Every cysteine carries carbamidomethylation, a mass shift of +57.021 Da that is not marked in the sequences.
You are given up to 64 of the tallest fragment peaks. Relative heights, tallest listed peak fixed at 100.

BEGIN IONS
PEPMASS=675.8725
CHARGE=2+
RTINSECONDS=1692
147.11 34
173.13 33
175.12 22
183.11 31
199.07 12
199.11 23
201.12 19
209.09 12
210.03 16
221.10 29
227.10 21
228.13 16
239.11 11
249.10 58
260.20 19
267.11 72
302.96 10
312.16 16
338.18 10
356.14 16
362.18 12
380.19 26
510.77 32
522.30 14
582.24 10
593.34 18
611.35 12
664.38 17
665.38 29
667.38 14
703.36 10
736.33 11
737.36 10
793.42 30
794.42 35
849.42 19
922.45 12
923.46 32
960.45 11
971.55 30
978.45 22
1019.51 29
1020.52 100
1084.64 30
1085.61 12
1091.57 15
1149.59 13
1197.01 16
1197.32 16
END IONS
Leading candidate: EHLNNQLEILK
Certainty: very strong, 99%
Not ruled out: none in contention
Modifications: none | Error: +0.1 ppm | Intensity explained: 34% | Backbone bonds with an ion: 8 of 10 | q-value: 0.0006
Matched peaks:
147.11  y(1)
260.20  y(2)
971.55  y(8)
1084.64  y(9)
611.35  y(10)²⁺
267.11  b(2)
380.19  b(3)
736.33  b(6)
849.42  b(7)
978.45  b(8)
1091.57  b(9)
249.10  b(2)-H2O
362.18  b(3)-H2O
960.45  b(8)-H2O
239.11  a(2)

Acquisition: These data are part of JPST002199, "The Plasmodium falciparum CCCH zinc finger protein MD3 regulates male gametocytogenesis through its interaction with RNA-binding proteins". Experimental condition: organism: Plasmodium falciparum. For digestion, trypsin was used. Precursors were fragmented using HCD.